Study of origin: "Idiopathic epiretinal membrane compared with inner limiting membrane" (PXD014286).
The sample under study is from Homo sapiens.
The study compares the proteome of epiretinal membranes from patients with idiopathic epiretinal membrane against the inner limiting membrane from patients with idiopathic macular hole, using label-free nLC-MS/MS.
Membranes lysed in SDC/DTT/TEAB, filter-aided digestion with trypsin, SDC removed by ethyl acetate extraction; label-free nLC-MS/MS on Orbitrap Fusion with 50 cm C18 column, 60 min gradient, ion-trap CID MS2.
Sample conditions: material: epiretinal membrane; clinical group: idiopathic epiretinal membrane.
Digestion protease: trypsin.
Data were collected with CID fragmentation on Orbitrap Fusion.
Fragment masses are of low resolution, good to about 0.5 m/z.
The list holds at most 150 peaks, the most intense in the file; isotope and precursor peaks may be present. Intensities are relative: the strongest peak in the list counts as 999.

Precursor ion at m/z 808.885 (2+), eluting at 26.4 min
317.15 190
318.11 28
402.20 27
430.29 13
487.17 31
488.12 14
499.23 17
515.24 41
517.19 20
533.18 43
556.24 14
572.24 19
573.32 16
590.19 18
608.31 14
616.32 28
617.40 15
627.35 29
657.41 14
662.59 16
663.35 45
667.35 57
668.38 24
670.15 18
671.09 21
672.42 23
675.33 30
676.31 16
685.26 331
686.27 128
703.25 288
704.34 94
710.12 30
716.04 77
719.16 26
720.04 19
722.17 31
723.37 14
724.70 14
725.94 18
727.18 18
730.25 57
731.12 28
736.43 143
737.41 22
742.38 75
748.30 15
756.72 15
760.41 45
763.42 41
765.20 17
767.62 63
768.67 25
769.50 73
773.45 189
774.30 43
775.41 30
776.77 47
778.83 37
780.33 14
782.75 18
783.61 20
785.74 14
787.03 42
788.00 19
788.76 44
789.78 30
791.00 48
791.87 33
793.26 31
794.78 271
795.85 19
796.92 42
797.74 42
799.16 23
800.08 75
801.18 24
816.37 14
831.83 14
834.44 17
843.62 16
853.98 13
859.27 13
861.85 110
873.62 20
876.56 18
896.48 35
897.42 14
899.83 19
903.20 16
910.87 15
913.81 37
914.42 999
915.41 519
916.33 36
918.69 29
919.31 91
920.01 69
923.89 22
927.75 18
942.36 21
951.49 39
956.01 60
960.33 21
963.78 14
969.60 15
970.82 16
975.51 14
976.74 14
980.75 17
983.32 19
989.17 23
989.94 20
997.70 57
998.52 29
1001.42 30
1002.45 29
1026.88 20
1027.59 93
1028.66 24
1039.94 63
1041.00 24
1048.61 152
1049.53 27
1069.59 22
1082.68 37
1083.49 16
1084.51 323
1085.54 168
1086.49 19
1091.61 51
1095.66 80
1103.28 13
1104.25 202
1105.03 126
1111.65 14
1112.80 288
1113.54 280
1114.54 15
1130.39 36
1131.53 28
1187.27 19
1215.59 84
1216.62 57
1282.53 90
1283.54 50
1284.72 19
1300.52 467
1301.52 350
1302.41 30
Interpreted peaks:
317.15 y3+ +P(+15.99)GK
487.17 y5+ +GL
616.32 y6+ +E
914.42 y9+ +P(+15.99)GQ
1027.59 y10+ +L
1084.51 y11+ +G
1215.59 y12+ +M
402.20 b5+
533.18 b6+ +M
703.25 b8+ +GL
1001.42 b11+ +P(+15.99)GQ
1130.39 b12+ +E
1300.52 b14+ +GL
896.48 y9-H2O+
515.24 b6-H2O+
685.26 b8-H2O+
1282.53 b14-H2O+
675.33 a8+
488.12 y5+ iso1
617.40 y6+ iso1
686.27 b8-H2O+ iso1
704.34 b8+ iso1
915.41 y9+ iso1
1028.66 y10+ iso1
1085.54 y11+ iso1
1131.53 b12+ iso1
1216.62 y12+ iso1
1301.52 b14+ iso1
Best hit: GESGAMGLP(+15.99)GQEGLP(+15.99)GK (more likely than not)